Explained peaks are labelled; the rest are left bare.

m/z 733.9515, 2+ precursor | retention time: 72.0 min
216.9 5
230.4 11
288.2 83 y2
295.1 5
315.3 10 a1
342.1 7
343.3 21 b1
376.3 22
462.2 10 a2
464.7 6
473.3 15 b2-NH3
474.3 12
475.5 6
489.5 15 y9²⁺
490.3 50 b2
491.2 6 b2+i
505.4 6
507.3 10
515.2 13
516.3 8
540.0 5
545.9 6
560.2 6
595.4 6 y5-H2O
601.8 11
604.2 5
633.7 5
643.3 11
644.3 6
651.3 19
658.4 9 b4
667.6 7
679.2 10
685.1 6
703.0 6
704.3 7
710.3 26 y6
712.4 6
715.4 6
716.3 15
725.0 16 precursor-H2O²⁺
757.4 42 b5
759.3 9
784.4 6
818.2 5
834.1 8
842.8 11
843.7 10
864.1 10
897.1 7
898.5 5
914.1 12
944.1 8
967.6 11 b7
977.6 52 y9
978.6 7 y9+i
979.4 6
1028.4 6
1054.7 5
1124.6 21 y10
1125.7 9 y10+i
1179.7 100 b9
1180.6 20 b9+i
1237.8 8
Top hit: [TMT6plex]-LFPAVPLPDIR (secure, 98%)
Modifications: a TMT 6/10/11-plex tag on the N-terminus
Elemental formula: C68[13C]4H116N15[15N]O16
Calculated mass: 1465.8860 Da
Precursor mass error: +1.7 ppm
Share of listed intensity explained: 59%
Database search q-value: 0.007
Taxon: Homo sapiens

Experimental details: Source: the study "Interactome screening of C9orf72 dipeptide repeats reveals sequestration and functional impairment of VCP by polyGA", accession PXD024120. Species of origin: Homo sapiens. Sample conditions: strain: HEK293T; material: cells; extract: streptavidin pull-down of biotinylated proteins; mixed conditions: BioID2 alone, BioID2-polyGP, -polyGA, -polyPA, -polyGR, -polyPR, pools. Digestion protease: trypsin. The fragmentation method was CID, and the measurements were made on Orbitrap Fusion Lumos. The fragment scans are low resolution (about ±0.5 m/z).